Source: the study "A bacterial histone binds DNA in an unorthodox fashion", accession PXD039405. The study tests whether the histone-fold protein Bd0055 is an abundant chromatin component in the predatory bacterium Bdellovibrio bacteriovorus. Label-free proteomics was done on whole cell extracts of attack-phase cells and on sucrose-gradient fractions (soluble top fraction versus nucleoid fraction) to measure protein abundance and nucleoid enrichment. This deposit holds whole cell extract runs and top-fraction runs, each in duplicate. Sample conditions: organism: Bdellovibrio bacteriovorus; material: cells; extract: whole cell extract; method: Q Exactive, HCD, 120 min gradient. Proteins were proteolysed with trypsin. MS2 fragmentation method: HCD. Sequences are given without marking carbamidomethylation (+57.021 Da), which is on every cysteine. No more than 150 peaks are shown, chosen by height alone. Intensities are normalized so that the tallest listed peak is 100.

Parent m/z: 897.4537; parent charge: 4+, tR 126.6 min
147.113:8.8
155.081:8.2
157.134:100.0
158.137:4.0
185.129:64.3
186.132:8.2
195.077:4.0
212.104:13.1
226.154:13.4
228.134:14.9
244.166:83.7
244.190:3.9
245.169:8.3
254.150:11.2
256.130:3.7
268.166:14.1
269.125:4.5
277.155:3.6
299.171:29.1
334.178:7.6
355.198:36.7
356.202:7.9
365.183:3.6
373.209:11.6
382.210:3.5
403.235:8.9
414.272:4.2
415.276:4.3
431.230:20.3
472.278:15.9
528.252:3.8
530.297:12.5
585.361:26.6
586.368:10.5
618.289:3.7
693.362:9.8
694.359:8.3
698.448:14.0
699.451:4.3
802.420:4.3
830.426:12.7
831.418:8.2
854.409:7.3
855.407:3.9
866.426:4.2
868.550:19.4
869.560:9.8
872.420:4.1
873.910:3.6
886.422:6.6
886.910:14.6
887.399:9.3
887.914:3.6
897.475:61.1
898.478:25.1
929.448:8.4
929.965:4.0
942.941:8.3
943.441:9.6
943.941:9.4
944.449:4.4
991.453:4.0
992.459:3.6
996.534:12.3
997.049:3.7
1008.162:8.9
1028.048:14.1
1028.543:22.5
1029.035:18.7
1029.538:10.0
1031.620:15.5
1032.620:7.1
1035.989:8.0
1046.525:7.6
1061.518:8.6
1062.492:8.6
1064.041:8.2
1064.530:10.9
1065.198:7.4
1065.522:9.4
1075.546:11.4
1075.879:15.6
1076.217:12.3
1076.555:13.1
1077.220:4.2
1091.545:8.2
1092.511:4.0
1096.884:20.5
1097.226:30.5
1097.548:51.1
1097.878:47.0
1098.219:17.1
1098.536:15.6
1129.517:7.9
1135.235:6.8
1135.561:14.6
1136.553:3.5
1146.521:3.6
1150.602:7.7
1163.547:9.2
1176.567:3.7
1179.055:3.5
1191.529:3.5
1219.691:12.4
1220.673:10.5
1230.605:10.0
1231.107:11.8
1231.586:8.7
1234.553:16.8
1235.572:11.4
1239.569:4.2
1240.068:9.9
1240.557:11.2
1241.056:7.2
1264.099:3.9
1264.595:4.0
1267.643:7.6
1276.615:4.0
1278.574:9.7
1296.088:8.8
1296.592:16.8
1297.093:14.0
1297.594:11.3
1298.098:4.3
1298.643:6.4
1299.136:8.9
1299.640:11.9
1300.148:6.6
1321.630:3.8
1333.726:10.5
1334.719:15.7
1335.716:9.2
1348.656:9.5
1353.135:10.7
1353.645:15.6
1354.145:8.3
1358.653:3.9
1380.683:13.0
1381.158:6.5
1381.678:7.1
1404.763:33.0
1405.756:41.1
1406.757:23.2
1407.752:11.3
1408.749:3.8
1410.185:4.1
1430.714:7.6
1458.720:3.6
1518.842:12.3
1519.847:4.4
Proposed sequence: ALNPGLYVYHCATAPVGM[Oxidation]HIAN[Deamidated]GMYGLILVEPK - probable
Chemical formula: C163H252N40O45S3
Theoretical neutral mass: 3585.7822 Da
Intensity explained: 49%
Bond coverage: 17 of 32
Neutral mass: 3585.786 Da
Peak labels:
y1	147.113
internal PG	155.081
a2	157.134
a2 isotope	158.137
b2	185.129
b2 isotope	186.132
internal NP	212.104
y2-H2O	226.154
internal LN	228.134
y2	244.166
y2 isotope	245.169
internal PVG	254.150
internal PGL	268.166
internal NPG	269.125
internal LY	277.155
b3	299.171
internal GLY	334.178
y3-H2O	355.198
y3-H2O isotope	356.202
y3	373.209
internal LNPG	382.210
internal PGLY	431.230
y4	472.278
internal PGLYV	530.297
y5	585.361
y5 isotope	586.368
internal PGLYVY	693.362
y6	698.448
y6 isotope	699.451
y8	868.550
y8 isotope	869.560
y19-CH4SO 2+	996.534
y19 2+	1028.543
y9	1031.620
y9 isotope	1032.620
y20 2+	1064.041
b20 2+	1091.545
y30 3+	1096.884
y30 3+ isotope	1097.226
y11	1219.691
b24 2+	1278.574
y24 2+	1298.643
y24 2+ isotope	1299.136
y24 2+ 2nd isotope	1299.640
y24 2+ 3rd isotope	1300.148
y12	1334.719
y12 isotope	1335.716
y13	1405.756
y13 isotope	1406.757
y13 2nd isotope	1407.752
y13 3rd isotope	1408.749
y14	1518.842
y14 isotope	1519.847